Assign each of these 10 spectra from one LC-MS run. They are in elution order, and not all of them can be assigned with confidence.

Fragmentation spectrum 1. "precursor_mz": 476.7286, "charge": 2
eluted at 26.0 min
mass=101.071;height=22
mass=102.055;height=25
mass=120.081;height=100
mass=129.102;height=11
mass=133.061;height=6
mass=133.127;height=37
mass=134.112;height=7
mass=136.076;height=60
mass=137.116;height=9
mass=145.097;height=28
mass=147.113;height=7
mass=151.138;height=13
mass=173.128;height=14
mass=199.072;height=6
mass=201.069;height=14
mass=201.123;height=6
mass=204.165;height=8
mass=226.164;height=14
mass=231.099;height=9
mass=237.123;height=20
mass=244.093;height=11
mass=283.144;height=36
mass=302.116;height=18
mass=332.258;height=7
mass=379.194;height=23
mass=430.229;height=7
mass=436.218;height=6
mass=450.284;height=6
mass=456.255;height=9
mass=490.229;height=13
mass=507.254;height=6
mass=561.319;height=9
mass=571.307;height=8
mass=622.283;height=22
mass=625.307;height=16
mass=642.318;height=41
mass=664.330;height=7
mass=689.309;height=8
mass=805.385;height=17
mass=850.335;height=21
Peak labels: 226.164 is y2 | 456.255 is y4 | 642.318 is y6 | 805.385 is y7 | 137.116 is y1-H2O | 283.144 is a2 | 102.055 is imm(E) | 120.081 is imm(F) | 136.076 is imm(Y)
Top hit: FYGETEAK[Label:13C(6)15N(2)]
Chance of being right: 0.75
Next best: another sequence or form, 0.25

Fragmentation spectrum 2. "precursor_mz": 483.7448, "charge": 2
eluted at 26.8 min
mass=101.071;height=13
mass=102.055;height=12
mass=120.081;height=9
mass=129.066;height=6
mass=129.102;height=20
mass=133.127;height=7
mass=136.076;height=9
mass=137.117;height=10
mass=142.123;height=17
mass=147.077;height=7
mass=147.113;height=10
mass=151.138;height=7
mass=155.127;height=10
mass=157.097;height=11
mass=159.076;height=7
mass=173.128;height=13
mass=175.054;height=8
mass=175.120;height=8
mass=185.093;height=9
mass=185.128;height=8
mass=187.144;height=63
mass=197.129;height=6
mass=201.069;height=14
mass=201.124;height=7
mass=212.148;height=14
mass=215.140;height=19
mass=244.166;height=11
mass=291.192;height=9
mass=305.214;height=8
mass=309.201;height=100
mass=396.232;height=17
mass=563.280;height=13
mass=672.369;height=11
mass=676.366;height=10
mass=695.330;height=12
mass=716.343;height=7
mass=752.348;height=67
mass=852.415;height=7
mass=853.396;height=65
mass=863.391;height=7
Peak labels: 155.127 is y1 | 212.148 is y2 | 309.201 is y3 | 396.232 is y4 | 695.330 is y6 | 752.348 is y7 | 853.396 is y8 | 215.140 is b2 | 137.117 is y1-H2O | 291.192 is y3-H2O | 197.129 is b2-H2O | 187.144 is a2 | 244.166 is a3 | 157.097 is SP-CO internal | 159.076 is TG internal | 185.093 is SP internal
Top hit: ITGC[+125.0477]ASPGK[+8.0142]
Chance of being right: 0.90
Next best: none close

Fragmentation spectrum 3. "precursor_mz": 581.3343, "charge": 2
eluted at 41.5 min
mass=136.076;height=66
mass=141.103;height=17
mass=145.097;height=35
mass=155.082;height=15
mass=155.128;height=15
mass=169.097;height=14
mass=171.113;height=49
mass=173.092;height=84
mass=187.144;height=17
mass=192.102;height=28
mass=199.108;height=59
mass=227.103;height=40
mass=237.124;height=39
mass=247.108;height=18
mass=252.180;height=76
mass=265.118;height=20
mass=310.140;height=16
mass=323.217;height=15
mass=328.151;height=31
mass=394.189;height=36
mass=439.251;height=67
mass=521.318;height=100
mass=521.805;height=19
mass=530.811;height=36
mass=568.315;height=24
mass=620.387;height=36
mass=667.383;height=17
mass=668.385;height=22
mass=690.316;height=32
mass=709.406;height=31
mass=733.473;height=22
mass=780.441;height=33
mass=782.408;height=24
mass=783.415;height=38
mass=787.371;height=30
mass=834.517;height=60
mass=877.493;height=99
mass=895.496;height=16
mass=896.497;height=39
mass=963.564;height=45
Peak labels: 155.128 is y1 | 252.180 is y2 | 323.217 is y3 | 521.318 is y5 | 620.387 is y6 | 733.473 is y7 | 834.517 is y8 | 963.564 is y9 | 530.811 is y10^2+ | 199.108 is b2 | 328.151 is b3 | 521.805 is y10-H2O^2+ | 310.140 is b3-H2O | 171.113 is a2
Top hit: TPETLVPTAPK[Label:13C(6)15N(2)]
Chance of being right: 0.99
Next best: none close

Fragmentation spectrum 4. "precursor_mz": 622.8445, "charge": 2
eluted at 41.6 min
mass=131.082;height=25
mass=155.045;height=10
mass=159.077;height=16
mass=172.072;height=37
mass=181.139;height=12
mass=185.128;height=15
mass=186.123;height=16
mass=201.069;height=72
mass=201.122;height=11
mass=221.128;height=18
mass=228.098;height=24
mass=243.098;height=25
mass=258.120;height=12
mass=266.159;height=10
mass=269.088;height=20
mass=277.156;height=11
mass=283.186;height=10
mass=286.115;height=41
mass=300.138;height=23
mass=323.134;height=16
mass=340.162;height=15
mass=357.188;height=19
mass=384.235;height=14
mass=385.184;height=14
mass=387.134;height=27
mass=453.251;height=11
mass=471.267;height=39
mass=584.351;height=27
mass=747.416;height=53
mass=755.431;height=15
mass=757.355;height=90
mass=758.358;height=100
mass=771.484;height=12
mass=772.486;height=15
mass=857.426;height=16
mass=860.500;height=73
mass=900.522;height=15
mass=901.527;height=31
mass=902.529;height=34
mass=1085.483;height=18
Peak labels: 283.186 is y2 | 384.235 is y3 | 471.267 is y4 | 584.351 is y5 | 747.416 is y6 | 860.500 is y7 | 172.072 is b2 | 286.115 is b3 | 385.184 is b4 | 266.159 is y2-NH3 | 453.251 is y4-H2O | 155.045 is b2-NH3 | 269.088 is b3-NH3 | 258.120 is a3 | 357.188 is a4
Top hit: GNNVLYISTQK[Label:13C(6)15N(2)]
Chance of being right: 0.99
Next best: none close

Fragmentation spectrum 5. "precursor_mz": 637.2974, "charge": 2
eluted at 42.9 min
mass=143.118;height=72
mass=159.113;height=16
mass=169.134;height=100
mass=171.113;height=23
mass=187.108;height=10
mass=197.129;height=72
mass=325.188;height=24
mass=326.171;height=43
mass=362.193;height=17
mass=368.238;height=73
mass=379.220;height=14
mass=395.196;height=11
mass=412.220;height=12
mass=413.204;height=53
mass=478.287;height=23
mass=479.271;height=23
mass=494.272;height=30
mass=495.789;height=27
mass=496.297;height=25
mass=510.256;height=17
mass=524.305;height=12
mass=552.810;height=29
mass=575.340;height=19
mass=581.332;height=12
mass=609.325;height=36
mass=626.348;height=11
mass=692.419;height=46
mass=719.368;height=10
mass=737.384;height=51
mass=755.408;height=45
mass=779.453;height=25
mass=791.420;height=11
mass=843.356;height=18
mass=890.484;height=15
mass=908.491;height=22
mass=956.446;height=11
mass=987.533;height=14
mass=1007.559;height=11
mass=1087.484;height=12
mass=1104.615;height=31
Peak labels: 843.356 is y7 | 956.446 is y8 | 1087.484 is y9 | 187.108 is b2 | 159.113 is a2
Top hit: SVMIDEDMTAR[Label:13C(6)]
Chance of being right: 0.55
Next best: another sequence or form, 0.45

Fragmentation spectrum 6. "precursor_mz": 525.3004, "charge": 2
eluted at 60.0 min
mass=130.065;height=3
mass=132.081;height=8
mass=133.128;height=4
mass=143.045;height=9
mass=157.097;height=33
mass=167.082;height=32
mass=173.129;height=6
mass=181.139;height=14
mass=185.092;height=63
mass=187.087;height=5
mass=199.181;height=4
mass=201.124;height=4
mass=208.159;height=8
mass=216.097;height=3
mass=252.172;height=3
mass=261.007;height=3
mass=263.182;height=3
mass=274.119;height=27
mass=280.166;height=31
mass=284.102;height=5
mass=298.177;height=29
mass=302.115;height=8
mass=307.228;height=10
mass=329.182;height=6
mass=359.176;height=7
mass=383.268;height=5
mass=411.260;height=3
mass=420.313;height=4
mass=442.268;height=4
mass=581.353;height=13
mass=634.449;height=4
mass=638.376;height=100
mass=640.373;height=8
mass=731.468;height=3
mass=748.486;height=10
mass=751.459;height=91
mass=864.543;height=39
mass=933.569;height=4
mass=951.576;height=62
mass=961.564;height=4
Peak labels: 208.159 is y2 | 307.228 is y3 | 420.313 is y4 | 634.449 is y6 | 748.486 is y7 | 302.115 is b2 | 133.128 is y1-H2O | 731.468 is y7-NH3 | 284.102 is b2-H2O | 274.119 is a2
Top hit: DWNTLIVGK[Label:2H(4)]
Chance of being right: 0.85
Next best: another sequence or form, 0.15

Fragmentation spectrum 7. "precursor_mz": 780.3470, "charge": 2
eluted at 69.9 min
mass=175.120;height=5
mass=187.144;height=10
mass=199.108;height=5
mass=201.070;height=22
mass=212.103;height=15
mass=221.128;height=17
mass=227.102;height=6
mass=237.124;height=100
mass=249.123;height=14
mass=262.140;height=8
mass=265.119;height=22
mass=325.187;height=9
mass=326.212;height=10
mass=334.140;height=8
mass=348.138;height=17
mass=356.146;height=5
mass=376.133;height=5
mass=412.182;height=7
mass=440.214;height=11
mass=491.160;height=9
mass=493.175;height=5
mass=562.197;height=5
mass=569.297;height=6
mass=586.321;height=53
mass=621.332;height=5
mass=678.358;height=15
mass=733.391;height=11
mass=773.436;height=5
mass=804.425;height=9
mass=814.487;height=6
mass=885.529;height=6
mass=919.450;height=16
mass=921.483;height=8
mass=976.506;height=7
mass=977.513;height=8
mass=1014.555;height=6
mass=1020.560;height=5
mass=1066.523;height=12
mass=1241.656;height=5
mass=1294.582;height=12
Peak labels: 262.140 is y2 | 586.321 is y5 | 733.391 is y6 | 804.425 is y7 | 919.450 is y8 | 1066.523 is y9 | 1294.582 is y10 | 265.119 is b2 | 493.175 is b3 | 569.297 is y5-NH3 | 237.124 is a2 | 212.103 is PN internal | 325.187 is PNI internal | 334.140 is FDA internal | 348.138 is C[+125.0477]F-CO internal | 376.133 is C[+125.0477]F internal | 440.214 is PNID internal | 491.160 is C[+125.0477]FD internal | 562.197 is C[+125.0477]FDA internal
Top hit: TYC[+125.0477]FDAFPNIDK via the M+1 peak
Chance of being right: 0.90
Next best: none close

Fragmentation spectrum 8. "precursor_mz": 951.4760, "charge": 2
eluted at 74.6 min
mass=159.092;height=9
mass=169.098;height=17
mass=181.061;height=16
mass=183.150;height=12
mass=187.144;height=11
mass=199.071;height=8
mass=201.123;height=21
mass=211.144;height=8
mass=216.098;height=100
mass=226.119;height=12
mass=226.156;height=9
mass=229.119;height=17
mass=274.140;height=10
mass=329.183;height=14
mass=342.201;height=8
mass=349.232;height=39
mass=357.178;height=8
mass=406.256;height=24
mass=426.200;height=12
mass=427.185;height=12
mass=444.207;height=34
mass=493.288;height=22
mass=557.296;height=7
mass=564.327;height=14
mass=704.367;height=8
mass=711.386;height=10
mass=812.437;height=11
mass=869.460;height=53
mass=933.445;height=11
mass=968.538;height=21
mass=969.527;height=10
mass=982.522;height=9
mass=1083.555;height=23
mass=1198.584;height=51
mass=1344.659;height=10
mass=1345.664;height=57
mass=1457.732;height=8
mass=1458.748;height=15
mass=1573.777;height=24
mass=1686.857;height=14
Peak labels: 349.232 is y3 | 406.256 is y4 | 493.288 is y5 | 564.327 is y6 | 711.386 is y7 | 812.437 is y8 | 869.460 is y9 | 968.538 is y10 | 1083.555 is y11 | 1198.584 is y12 | 1345.664 is y13 | 1458.748 is y14 | 1573.777 is y15 | 1686.857 is y16 | 216.098 is b2 | 329.183 is b3 | 444.207 is b4 | 557.296 is b5 | 704.367 is b6 | 199.071 is b2-NH3 | 426.200 is b4-H2O | 427.185 is b4-NH3 | 201.123 is LD-CO internal | 229.119 is LD internal | 342.201 is LDL internal | 357.178 is QLD internal
Top hit: SQLDLFDDVGTFASGPPK[Label:13C(6)15N(2)]
Chance of being right: 0.99
Next best: none close

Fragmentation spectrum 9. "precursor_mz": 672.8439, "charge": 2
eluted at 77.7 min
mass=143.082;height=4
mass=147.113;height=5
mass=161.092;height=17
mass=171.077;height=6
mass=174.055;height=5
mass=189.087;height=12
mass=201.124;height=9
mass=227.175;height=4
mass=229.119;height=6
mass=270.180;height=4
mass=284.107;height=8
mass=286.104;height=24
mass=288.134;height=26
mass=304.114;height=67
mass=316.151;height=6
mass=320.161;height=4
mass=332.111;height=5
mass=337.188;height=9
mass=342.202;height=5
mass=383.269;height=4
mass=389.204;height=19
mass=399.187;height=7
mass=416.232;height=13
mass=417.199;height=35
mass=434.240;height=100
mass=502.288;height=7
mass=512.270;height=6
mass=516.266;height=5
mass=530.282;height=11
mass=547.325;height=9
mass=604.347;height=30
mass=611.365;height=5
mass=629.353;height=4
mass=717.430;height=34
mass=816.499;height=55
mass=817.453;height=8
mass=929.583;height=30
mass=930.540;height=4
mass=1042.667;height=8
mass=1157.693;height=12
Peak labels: 332.111 is a2
Top hit: C[+125.0477]MQLTDFILK[+8.0142]
Chance of being right: 0.40
Next best: another sequence or form, 0.60

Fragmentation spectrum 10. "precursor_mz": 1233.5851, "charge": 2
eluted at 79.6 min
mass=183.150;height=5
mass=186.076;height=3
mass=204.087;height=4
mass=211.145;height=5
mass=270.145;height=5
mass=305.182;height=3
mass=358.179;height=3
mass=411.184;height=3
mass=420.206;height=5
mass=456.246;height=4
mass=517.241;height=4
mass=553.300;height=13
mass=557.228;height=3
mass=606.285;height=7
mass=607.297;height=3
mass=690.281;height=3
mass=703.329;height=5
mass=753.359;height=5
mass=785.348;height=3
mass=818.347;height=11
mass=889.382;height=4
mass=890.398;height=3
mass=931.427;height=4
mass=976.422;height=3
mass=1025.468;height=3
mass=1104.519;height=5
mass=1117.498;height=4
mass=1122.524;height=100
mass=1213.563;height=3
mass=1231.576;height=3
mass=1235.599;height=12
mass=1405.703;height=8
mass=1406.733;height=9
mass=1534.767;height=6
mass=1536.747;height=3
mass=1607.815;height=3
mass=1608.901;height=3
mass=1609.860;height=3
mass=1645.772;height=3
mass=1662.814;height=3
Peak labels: 305.182 is y3 | 420.206 is y4 | 606.285 is y5 | 753.359 is y6 | 1025.468 is y9 | 1122.524 is y10 | 1235.599 is y11 | 1405.703 is y13 | 1534.767 is y14 | 1662.814 is y15 | 690.281 is b6 | 931.427 is b8 | 1117.498 is b10 | 1104.519 is y10-H2O | 1645.772 is y15-NH3 | 270.145 is b3-H2O | 785.348 is b7-H2O | 1213.563 is b11-NH3 | 183.150 is IP-CO internal | 211.145 is IP internal | 517.241 is PGSQF internal
Top hit: SSLSC[+125.0477]SLQEGLIPGSQFWDASK via the M+1 peak
Chance of being right: 0.90
Next best: none close

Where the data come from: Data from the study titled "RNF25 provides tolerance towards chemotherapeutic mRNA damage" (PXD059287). The sample was sourced from Homo sapiens. Sample details: strain: HAP1; material: cells; dose: 5 µM; time: 4 hours; extract: diGly (ubiquitin remnant) peptide enrichment. The protease here was trypsin. For these measurements the instrument was Q Exactive Plus and fragmentation was done by HCD.